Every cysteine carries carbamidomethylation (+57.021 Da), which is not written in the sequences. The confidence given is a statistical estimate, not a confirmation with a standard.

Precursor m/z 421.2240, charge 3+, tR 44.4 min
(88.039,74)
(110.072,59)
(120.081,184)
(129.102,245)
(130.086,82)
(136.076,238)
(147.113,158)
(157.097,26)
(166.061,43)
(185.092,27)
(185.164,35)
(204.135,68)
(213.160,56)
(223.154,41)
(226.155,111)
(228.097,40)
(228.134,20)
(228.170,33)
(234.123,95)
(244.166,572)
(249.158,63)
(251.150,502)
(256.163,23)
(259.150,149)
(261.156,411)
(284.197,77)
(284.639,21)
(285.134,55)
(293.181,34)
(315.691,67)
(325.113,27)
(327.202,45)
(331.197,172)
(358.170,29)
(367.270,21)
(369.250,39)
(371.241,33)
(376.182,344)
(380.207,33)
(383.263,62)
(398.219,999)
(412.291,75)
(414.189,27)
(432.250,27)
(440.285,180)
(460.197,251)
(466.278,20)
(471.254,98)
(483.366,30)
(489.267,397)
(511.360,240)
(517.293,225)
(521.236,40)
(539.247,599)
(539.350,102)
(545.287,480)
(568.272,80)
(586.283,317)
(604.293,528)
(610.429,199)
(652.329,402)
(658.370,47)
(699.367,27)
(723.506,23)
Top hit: LHFFIDGTSPK, near certain, 99%
Molecular formula: C60H88N14O16 | Calculated mass: 1260.6503 Da | Precursor mass error: -0.1 ppm | Matched intensity: 56% | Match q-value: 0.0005 | Source protein: GOLD domain-containing protein (SMACR_06179, A0A8S8ZTM1) | Protein positions: 17-27 | Species: Sordaria macrospora | Precursor neutral mass: 1260.650 Da
Explained peaks:
88.039 imm D
110.072 imm H
120.081 imm F
129.102 y(1)-H2O
130.086 y(1)-NH3
147.113 y(1)
157.097 y(3)-H2O²⁺
185.092 internal SP
223.154 a(2)
226.155 y(2)-H2O
244.166 y(2)
251.150 b(2)
285.134 internal HF
331.197 y(3)
380.207 b(3)-H2O
398.219 b(3)
432.250 y(4)
471.254 y(5)-H2O
489.267 y(5)
517.293 a(4)
545.287 b(4)
586.283 y(6)-H2O
604.293 y(6)
658.370 b(5)
699.367 y(7)-H2O

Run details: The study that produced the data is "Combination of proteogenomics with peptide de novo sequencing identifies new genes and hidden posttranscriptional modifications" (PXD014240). The biological source of the sample is Sordaria macrospora. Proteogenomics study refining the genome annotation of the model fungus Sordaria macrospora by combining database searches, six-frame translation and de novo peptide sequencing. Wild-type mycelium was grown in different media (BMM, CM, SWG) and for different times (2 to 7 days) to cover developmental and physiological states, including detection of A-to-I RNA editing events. Sample details: strain: R19027 (wild type); genotype: wild type; genome: PRJNA391581; material: mycelium; time: 7 days; medium: BMM liquid medium; method: trypsin digestion, pH 8. The digest was prepared with trypsin.